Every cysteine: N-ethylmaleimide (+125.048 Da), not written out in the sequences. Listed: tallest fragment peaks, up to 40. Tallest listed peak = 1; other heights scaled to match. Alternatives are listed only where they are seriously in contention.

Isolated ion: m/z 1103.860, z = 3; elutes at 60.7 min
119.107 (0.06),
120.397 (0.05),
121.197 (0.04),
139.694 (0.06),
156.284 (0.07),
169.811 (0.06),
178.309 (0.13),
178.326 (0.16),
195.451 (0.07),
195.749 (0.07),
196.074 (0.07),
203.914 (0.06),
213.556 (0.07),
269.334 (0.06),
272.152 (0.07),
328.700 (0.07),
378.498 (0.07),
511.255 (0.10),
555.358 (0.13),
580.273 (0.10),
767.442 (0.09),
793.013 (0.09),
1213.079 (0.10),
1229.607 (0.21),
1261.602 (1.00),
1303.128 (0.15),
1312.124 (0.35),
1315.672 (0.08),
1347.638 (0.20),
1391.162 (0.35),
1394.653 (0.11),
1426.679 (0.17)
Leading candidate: DAVTAASATPSSTM(+15.99)DVESHPSHTFVPDLAPVR (90%)
PTMs: oxidation on M14
Elemental formula: C141H221N39O51S
Monoisotopic mass: 3308.5619 Da
Intensity explained: 64%
Backbone bonds with an ion: 8 of 31
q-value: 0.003
Neutral mass: 3308.558 Da
Residues whose order the peaks leave open: D1-A5, S11-V25, P26-D27, L28-R32
Fragment assignments:
1261.60: y(23)++
1391.16: y(26)++
1312.12: y(24)++
1229.61: y(23)-CH4SO++
1347.64: y(25)++
1426.68: y(27)++
1303.13: y(24)-H2O++
555.36: y(5)
1213.08: y(22)++
511.26: b(6)-H2O
767.44: y(7)

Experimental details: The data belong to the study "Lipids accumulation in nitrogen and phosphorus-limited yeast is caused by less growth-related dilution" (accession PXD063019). Species listed for the study: Yarrowia lipolytica and Rhodotorula toruloides. The sample: strain: IFO0880; material: cells; method: label-free data-dependent acquisition, Orbitrap Fusion Lumos. Cleaved with trypsin. MS/MS fragmentation: HCD.